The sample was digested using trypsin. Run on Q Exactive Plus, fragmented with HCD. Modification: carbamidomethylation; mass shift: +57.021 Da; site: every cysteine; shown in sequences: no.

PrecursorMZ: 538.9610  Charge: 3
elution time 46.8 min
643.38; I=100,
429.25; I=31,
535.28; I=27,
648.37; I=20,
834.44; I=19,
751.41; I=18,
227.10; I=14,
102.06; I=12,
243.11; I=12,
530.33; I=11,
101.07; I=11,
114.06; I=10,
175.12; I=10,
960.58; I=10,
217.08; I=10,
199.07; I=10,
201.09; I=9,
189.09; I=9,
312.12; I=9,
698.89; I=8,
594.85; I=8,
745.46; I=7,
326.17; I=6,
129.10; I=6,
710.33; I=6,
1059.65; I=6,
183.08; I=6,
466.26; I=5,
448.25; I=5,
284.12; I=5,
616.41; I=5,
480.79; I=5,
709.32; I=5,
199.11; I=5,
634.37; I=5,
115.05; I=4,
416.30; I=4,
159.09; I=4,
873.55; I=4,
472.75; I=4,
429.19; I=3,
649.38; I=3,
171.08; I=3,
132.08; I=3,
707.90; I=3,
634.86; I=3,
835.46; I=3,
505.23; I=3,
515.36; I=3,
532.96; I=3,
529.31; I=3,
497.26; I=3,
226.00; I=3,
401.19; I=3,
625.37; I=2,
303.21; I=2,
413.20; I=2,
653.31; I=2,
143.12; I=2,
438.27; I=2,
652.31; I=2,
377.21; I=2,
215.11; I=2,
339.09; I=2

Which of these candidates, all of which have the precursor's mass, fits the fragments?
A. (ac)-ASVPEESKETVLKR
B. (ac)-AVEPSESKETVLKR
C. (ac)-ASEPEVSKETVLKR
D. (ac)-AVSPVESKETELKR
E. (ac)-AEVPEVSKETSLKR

C ((ac)-ASEPEVSKETVLKR). b and y ions matched in the spectrum: 13 for A, 11 for B, 17 for C, 5 for D and 5 for E.

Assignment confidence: 99%
Explained peaks:
m/z 102.06: immonium E
m/z 114.06: b(1)
m/z 175.12: y(1)
m/z 183.08: b(2)-H2O
m/z 189.09: internal SE-CO
m/z 199.07: internal SE-H2O
m/z 199.11: internal EP-CO
m/z 201.09: b(2)
m/z 217.08: internal SE
m/z 227.10: internal EP
m/z 303.21: y(2)
m/z 312.12: b(3)-H2O
m/z 326.17: internal PEV
m/z 413.20: internal PEVS
m/z 416.30: y(3)
m/z 429.25: y(11)³⁺
m/z 480.79: y(8)²⁺
m/z 515.36: y(4)
m/z 530.33: y(9)²⁺
m/z 532.96: parent-H2O³⁺
m/z 594.85: y(10)²⁺
m/z 616.41: y(5)
m/z 634.37: y(11)-H2O²⁺
m/z 634.86: y(11)-NH3²⁺
m/z 643.38: y(11)²⁺
m/z 698.89: y(12)-H2O²⁺
m/z 707.90: y(12)²⁺
m/z 745.46: y(6)
m/z 751.41: y(13)²⁺
m/z 873.55: y(7)
m/z 960.58: y(8)
m/z 1059.65: y(9)